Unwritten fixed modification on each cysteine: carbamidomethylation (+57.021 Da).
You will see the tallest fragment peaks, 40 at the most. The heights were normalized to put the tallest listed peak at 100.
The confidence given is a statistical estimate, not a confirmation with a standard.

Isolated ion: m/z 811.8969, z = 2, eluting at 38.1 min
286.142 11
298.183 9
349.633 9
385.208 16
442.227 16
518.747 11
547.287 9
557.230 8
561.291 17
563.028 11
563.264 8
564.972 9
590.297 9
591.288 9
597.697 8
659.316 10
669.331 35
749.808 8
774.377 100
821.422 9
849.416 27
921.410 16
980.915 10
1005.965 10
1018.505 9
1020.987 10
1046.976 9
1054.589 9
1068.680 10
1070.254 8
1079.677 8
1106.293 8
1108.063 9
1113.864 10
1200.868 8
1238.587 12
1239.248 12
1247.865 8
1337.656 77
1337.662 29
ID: DAVVGFLM[+15.9949]PDQASTR [0.90]
Modifications: oxidation on M8; Calculated monoisotopic mass: 1621.7770 Da; Precursor mass error: +1.4 ppm; Backbone bonds with an ion: 5 of 14; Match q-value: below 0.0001; Source protein: Hypothetical sugar ABC transporter periplasmic sugar-binding protein (BruAb2_0915, Q576Y3); Residues: 27-41; Species: Brucella abortus; Neutral mass: 1621.779 Da
Peak identities:
- 286.14: b3
- 385.21: b4
- 442.23: b5
- 591.29: y10^2
- 659.32: y6-18
- 669.33: y12^2
- 774.38: y7
- 821.42: a8
- 849.42: b8
- 921.41: y8
- 1238.59: y11
- 1337.66: y12

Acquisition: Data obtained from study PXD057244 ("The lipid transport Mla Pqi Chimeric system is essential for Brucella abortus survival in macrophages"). Species of origin: Brucella abortus. Digestion enzyme: trypsin. Measured on timsTOF Pro.